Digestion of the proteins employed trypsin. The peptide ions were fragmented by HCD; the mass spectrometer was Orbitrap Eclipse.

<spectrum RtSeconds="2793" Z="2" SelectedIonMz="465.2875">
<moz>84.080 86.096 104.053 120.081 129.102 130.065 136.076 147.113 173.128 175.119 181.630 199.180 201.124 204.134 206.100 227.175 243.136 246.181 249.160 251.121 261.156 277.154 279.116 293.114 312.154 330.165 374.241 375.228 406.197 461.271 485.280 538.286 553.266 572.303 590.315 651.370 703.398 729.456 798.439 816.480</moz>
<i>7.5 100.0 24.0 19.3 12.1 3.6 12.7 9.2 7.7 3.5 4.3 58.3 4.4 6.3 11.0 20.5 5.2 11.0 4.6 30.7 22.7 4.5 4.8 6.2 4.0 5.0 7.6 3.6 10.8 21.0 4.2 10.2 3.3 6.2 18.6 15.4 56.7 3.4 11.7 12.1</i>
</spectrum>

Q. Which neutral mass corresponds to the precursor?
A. The m/z less the proton mass (1.00728), all multiplied by 2, is 928.560 Da.

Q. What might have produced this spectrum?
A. {"LLLESLGGK": "99%"}

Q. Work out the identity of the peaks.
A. 84.08: imm(K-NH3), 86.10: imm(L/I), 129.10: y1-H2O, 147.11: y1, 173.13: internal SL-CO, 199.18: a2, 201.12: internal SL, 204.13: y2, 227.18: b2, 243.14: internal LE, 261.16: y3, 312.15: internal LES-H2O, 330.17: internal LES, 374.24: y4, 461.27: y5, 572.30: y6-H2O, 590.32: y6, 703.40: y7, 816.48: y8

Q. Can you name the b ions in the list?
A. b2.

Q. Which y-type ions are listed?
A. y1, y2, y3, y4, y5, y6, y7 and y8.

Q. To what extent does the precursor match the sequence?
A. A theoretical m/z of 465.2869 puts the error at +1.2 ppm.